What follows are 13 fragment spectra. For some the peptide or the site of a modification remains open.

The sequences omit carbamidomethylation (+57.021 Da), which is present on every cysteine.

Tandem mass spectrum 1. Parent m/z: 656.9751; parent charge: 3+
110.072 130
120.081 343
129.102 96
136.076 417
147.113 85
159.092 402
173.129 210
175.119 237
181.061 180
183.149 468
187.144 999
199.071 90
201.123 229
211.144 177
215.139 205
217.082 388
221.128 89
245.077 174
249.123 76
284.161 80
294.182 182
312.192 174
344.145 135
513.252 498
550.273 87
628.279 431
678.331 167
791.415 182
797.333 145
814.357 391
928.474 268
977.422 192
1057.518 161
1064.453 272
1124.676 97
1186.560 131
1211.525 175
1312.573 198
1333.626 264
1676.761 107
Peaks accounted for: 175.12 is y1 +R, 513.25 is y5, 628.28 is y6 +D, 814.36 is y7 +W, 977.42 is y8 +Y, 1064.45 is y9 +S, 1211.53 is y10 +F, 1312.57 is y11 +T, 245.08 is b2 +DE, 797.33 is y7-NH3, 217.08 is a2, 173.13 is int(TV-CO), 183.15 is int(PI-CO), 187.14 is int(IT-CO), 201.12 is int(TV), 211.14 is int(PI), 215.14 is int(IT), 221.13 is int(TF-CO), 249.12 is int(TF), 294.18 is int(PIT-H2O), 312.19 is int(PIT), 110.07 is immonium H, 120.08 is immonium F, 136.08 is immonium Y, 159.09 is immonium W
Candidates:
* DEPITVTFSYWDGSGHR via the M+2 peak (confidence 0.90)
PTMs: none
Intensity explained: 77%
Cleavages seen: 9 of 16
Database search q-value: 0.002
Residues whose order the peaks leave open: D1-E2, P3-V6, G13-H16

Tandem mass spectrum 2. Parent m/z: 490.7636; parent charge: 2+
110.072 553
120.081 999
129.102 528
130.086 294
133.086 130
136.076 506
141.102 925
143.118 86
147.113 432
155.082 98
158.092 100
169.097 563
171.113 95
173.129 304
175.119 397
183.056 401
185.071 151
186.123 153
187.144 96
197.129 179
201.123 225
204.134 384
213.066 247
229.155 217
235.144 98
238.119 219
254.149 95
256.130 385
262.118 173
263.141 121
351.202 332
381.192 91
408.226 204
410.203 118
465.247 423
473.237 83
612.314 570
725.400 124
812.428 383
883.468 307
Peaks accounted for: 147.11 is y1 +K, 204.13 is y2 +G, 351.20 is y3 +F, 408.23 is y4 +G, 465.25 is y5 +G, 612.31 is y6 +F, 725.40 is y7 +I, 812.43 is y8 +S, 883.47 is y9 +A, 169.10 is b2 +PA, 256.13 is b3 +S, 129.10 is y1-H2O, 130.09 is y1-NH3, 186.12 is y2-H2O, 238.12 is b3-H2O, 141.10 is a2, 173.13 is int(SI-CO), 201.12 is int(SI), 262.12 is int(FGG), 120.08 is immonium F
Candidates:
* PASIFGGFGK (confidence 0.99)
PTMs: none
Precursor error: -0.1 ppm
Intensity explained: 67%
Cleavages seen: 9 of 9
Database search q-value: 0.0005
Residues whose order the peaks leave open: none

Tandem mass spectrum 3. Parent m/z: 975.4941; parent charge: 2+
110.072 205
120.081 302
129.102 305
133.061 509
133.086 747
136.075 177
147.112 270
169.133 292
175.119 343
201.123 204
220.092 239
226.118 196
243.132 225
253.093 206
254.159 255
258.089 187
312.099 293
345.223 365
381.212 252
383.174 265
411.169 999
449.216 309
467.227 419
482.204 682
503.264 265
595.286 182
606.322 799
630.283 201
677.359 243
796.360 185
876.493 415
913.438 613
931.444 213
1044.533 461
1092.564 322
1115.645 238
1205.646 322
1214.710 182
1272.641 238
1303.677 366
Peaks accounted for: 133.06 is y1 +N, 220.09 is y2 +S, 253.09 is b2 +DH, 467.23 is b4 +TL, 630.28 is b5 +Y, 931.44 is b8 +TTV, 1044.53 is b9 +L, 1272.64 is b11 +LD, 449.22 is b4-H2O, 913.44 is b8-H2O, 110.07 is immonium H, 136.08 is immonium Y
Candidates:
* DHTLYTTVLLDLGTVSSN via the M+1 peak (confidence 0.90)
PTMs: none
Intensity explained: 28%
Cleavages seen: 8 of 17
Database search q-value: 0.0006
Protein's organism: Spodoptera frugiperda
Residues whose order the peaks leave open: D1-H2, T3-L4, T6-V8, L10-D11, L12-S16

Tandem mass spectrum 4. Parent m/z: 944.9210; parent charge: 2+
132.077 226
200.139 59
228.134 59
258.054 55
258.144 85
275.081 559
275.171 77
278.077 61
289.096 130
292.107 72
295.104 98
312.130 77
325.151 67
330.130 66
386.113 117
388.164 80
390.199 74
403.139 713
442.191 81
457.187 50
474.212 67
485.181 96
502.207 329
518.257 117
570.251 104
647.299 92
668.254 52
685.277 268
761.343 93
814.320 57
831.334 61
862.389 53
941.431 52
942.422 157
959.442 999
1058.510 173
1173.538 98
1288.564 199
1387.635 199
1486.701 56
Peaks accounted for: 275.17 is y2 +QK, 390.20 is y3 +D, 518.26 is y4 +Q, 647.30 is y5 +E, 761.34 is y6 +N, 862.39 is y7 +T, 959.44 is y8 +P, 1058.51 is y9 +V, 1173.54 is y10 +D, 1288.56 is y11 +D, 1387.64 is y12 +V, 1486.70 is y13 +V, 275.08 is b2 +NC, 403.14 is b3 +Q, 502.21 is b4 +V, 831.33 is b7 +VDD, 258.14 is y2-NH3, 941.43 is y8-H2O, 942.42 is y8-NH3, 258.05 is b2-NH3, 386.11 is b3-NH3, 485.18 is b4-NH3, 474.21 is a4, 200.14 is int(QV-CO), 228.13 is int(QV), 289.10 is int(CQ), 330.13 is int(VDD), 388.16 is int(CQV), 442.19 is int(PTNE), 570.25 is int(PTNEQ), 685.28 is int(PTNEQD)
Candidates:
* NCQVVDDVPTNEQDQK (confidence 0.99)
PTMs: only the fixed ones
Precursor error: +0.3 ppm
Intensity explained: 88%
Cleavages seen: 13 of 15
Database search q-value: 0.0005
Termini: one end was not made by the enzyme
Residues whose order the peaks leave open: N1-C2, Q15-K16

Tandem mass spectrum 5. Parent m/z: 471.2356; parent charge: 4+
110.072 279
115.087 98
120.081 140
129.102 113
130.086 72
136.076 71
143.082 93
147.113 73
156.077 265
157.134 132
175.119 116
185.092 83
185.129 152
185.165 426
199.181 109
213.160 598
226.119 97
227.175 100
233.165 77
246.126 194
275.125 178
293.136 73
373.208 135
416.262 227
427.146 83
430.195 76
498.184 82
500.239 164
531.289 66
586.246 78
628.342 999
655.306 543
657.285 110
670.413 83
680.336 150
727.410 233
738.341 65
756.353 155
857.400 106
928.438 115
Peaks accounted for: 156.08 is y1 +H, 293.14 is y2 +H, 430.20 is y3 +H, 655.31 is y5 +PQ, 756.35 is y6 +T, 857.40 is y7 +T, 928.44 is y8 +A, 500.24 is y9^2+ +A, 586.25 is b6, 657.29 is b7 +A, 275.13 is y2-H2O, 738.34 is y6-H2O, 427.15 is b4-NH3, 498.18 is b5-NH3, 110.07 is immonium H
Candidates:
* QDEAAAALLAATTPQHHH (confidence 0.99)
PTMs: none
Precursor error: +0.2 ppm
Intensity explained: 34%
Cleavages seen: 10 of 17
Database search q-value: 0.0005
Termini: one end was not made by the enzyme
Residues whose order the peaks leave open: Q1-A6, P14-Q15

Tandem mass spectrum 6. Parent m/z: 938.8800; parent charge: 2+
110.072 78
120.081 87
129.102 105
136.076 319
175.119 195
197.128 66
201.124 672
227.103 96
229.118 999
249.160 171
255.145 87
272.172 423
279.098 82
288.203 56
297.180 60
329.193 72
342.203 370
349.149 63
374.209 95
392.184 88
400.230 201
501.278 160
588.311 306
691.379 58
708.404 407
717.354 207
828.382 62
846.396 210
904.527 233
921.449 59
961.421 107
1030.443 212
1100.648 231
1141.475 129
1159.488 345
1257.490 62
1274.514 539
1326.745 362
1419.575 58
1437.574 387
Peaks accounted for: 175.12 is y1 +R, 272.17 is y2 +P, 400.23 is y4 +GA, 501.28 is y5 +T, 588.31 is y6 +S, 717.35 is y7 +E, 846.40 is y8 +E, 961.42 is y9 +D, 229.12 is b2 +DL, 342.20 is b3 +L, 255.15 is y2-NH3, 828.38 is y8-H2O, 1030.44 is y10-H3PO4, 1159.49 is y11-H3PO4, 1274.51 is y12-H3PO4, 1437.57 is y13-H3PO4, 201.12 is a2, 279.10 is int(YD), 392.18 is int(LYD), 136.08 is immonium Y
Candidates:
* DLLYDES[+79.9663]DEESTGAPR (confidence 0.99)
PTMs: phosphorylation on S7
Precursor error: +2.3 ppm
Intensity explained: 70%
Cleavages seen: 10 of 15
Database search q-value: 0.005
Residues whose order the peaks leave open: D1-L2, Y4-S7, G13-A14

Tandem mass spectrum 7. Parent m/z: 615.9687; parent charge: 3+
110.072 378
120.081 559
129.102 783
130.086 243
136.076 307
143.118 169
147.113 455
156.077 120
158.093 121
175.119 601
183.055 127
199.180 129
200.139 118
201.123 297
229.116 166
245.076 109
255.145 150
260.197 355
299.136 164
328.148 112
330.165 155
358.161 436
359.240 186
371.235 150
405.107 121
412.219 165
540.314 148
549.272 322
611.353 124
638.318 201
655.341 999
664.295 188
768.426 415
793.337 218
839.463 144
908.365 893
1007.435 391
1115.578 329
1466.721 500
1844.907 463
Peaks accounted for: 147.11 is y1 +K, 260.20 is y2 +L, 549.27 is y4 +CE, 664.30 is y5 +D, 793.34 is y6 +E, 908.37 is y7 +N[+0.9840], 1007.44 is y8 +V, 229.12 is b2 +DL, 655.34 is b6, 768.43 is b7 +I, 839.46 is b8 +A, 129.10 is y1-H2O, 130.09 is y1-NH3, 638.32 is b6-NH3, 201.12 is a2, 245.08 is int(N[+0.9840]E), 299.14 is int(PSN), 405.11 is int(EDC), 412.22 is int(PSNI)
Candidates:
* DLKPSNIAVN[+0.9840]EDCELK (confidence 0.99)
PTMs: deamidation on N10
Precursor error: +0.9 ppm
Intensity explained: 55%
Cleavages seen: 10 of 15
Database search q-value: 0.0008
Residues whose order the peaks leave open: D1-L2, K3-N6, C13-E14

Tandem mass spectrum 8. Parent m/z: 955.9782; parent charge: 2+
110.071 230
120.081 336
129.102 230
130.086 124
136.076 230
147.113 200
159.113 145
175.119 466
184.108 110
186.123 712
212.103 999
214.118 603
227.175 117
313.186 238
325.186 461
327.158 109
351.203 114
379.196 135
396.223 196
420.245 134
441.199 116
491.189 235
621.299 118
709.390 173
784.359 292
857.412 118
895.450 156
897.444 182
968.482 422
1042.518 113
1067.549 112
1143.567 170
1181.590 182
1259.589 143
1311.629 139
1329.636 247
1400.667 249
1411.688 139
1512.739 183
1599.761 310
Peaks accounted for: 147.11 is y1 +K, 420.25 is y4 +SSV, 709.39 is y7 +AFA, 895.45 is y9 +AD, 1042.52 is y10 +F, 1143.57 is y11 +T, 1329.64 is y13 +AD, 1400.67 is y14 +A, 129.10 is y1-H2O, 130.09 is y1-NH3, 1311.63 is y13-H2O, 159.11 is a2, 325.19 is int(PNL), 396.22 is int(PNLA), 120.08 is immonium F
Candidates:
* SVPNLAADTFADAFASSVK (confidence 0.90)
PTMs: none
Precursor error: -0.2 ppm
Intensity explained: 32%
Cleavages seen: 8 of 18
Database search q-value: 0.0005
Protein's organism: Spodoptera frugiperda
Termini: one end was not made by the enzyme
Residues whose order the peaks leave open: S1-L5, A7-D8, A11-D12, A13-A15, S16-V18

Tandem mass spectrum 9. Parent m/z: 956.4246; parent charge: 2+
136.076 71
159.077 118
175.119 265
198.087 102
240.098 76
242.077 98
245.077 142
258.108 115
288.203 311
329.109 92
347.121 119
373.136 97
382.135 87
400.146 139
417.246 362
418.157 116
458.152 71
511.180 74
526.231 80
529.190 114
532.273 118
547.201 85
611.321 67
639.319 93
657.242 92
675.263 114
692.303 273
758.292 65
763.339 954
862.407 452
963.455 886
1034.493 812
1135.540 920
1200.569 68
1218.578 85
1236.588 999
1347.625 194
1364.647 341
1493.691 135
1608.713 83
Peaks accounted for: 175.12 is y1 +R, 288.20 is y2 +L, 417.25 is y3 +E, 532.27 is y4 +D, 692.30 is y5 +C, 763.34 is y6 +A, 862.41 is y7 +V, 963.46 is y8 +T, 1034.49 is y9 +A, 1135.54 is y10 +T, 1236.59 is y11 +T, 1364.65 is y12 +Q, 1493.69 is y13 +E, 1608.71 is y14 +D, 159.08 is b2 +AS, 418.16 is b5 +GSD, 547.20 is b6 +E, 675.26 is b7 +Q, 1218.58 is y11-H2O, 1347.63 is y12-NH3, 198.09 is b3-H2O, 400.15 is b5-H2O, 529.19 is b6-H2O, 657.24 is b7-H2O, 758.29 is b8-H2O, 240.10 is int(EQ-H2O), 245.08 is int(DE), 258.11 is int(EQ), 347.12 is int(SGSD), 373.14 is int(DEQ)
Candidates:
* ASGSDEQTTATVACDELR via the M+1 peak (confidence 0.99)
PTMs: only the fixed ones
Intensity explained: 92%
Cleavages seen: 15 of 17
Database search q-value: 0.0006
Residues whose order the peaks leave open: A1-S2, G3-S4

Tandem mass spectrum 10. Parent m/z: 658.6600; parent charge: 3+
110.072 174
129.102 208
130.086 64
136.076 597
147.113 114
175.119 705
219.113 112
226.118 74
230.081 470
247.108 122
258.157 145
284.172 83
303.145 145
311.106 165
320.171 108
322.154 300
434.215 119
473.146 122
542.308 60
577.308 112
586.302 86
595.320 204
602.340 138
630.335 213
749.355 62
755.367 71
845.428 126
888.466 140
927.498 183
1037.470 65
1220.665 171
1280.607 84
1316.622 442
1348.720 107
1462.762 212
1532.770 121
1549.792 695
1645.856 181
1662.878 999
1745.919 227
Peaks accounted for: 175.12 is y1 +R, 927.50 is y8, 542.31 is y9^2+ +R, 1220.67 is y10 +H, 1348.72 is y11 +Q, 1462.76 is y12 +N, 1549.79 is y13 +S, 1662.88 is y14 +L, 311.11 is b2 +YM[+15.9949], 1532.77 is y13-NH3, 1645.86 is y14-NH3, 1745.92 is y15-CH4SO, 247.11 is b2-CH4SO, 226.12 is int(PQ), 110.07 is immonium H, 136.08 is immonium Y
Candidates:
* YM[+15.9949]LSNQHRPQLQNTAR via the M+1 peak (confidence 0.75)
* YM[+15.9949]LSN[+0.9840]QHRPQLQNTAR (confidence 0.15)
The extra dalton could be deamidation or an isotope peak.

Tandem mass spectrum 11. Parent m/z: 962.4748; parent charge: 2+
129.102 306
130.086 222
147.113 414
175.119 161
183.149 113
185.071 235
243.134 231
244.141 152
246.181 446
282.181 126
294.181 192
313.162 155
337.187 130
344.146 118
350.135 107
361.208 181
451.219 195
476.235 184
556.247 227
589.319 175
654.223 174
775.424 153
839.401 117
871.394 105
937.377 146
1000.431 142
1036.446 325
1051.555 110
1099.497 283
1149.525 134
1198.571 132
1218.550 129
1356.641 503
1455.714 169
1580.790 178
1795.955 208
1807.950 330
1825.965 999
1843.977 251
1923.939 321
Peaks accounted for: 147.11 is y1 +K, 246.18 is y2 +V, 361.21 is y3 +D, 476.24 is y4 +D, 589.32 is y5 +I, 775.42 is y7 +SV, 244.14 is b2 +RS, 654.22 is b5 +S[+79.9663]QD, 937.38 is b8 +SPV, 1036.45 is b9 +V, 1149.53 is b10 +L, 129.10 is y1-H2O, 130.09 is y1-NH3, 313.16 is b3-H3PO4, 556.25 is b5-H3PO4, 839.40 is b8-H3PO4, 1051.56 is b10-H3PO4, 1218.55 is b11-H2O, 1580.79 is b15-H3PO4, 1923.94 is prec, 344.15 is int(IDD)
Candidates:
* RSS[+79.9663]QDSPVVLSVIDDVK (confidence 0.45)
* RSS[+79.9663]QDSPVVLSVLDDVK (confidence 0.45)
* RS[+79.9663]SQDSPVVLSVIDDVK (confidence 0.05)

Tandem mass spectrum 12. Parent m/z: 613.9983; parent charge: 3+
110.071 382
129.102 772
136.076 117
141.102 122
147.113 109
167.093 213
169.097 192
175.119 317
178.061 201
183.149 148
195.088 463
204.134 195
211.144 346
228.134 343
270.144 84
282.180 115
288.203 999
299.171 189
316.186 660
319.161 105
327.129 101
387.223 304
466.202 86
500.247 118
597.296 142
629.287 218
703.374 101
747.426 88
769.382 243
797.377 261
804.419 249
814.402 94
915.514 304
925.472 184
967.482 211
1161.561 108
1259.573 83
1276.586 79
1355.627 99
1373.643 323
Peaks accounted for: 147.11 is y1 +K, 204.13 is y2 +G, 319.16 is y3 +N[+0.9840], 747.43 is y7, 915.51 is y9 +PA, 500.25 is b4, 629.29 is b5 +E, 797.38 is b7 +PA, 925.47 is b8 +K, 129.10 is y1-H2O, 769.38 is a7
Candidates:
* RDVEEPAKPATLTIN[+0.9840]GK (confidence 0.98)
PTMs: deamidation on N15
Precursor error: -0.4 ppm
Intensity explained: 27%
Cleavages seen: 8 of 16
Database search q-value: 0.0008
Residues whose order the peaks leave open: R1-E4, P6-A7, P9-A10, T11-I14

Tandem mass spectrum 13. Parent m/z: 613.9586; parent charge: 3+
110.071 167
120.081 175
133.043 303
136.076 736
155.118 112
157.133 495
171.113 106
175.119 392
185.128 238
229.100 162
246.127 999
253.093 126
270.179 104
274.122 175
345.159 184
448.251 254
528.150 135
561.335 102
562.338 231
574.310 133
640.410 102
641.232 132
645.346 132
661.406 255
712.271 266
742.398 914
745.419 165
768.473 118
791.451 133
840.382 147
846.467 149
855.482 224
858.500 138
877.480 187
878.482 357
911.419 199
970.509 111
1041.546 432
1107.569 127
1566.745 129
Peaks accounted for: 175.12 is y1 +R, 574.31 is y4 +WVN, 645.35 is y5 +A, 742.40 is y6 +P, 855.48 is y7 +I, 970.51 is y8 +D, 1107.57 is y9 +H, 1566.75 is y13, 274.12 is b2 +CL, 345.16 is b3 +A, 133.04 is a1, 246.13 is a2, 157.13 is int(LA-CO), 185.13 is int(LA), 253.09 is int(DH), 528.15 is int(CDHD), 110.07 is immonium H
Candidates:
* CLALCDHDIPAWVNR (confidence 0.99)
PTMs: only the fixed ones
Precursor error: -0.9 ppm
Intensity explained: 51%
Cleavages seen: 9 of 14
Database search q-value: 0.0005
Termini: one end was not made by the enzyme
Residues whose order the peaks leave open: C1-L2, L4-D6, W12-N14

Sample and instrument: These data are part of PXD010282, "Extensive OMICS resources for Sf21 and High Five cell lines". Species listed for the study: Spodoptera frugiperda and Trichoplusia ni. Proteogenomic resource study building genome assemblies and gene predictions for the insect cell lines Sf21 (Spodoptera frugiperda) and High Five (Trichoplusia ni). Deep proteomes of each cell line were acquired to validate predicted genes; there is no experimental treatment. Digestion: trypsin. Note that fragments of known charge are reported as if singly charged.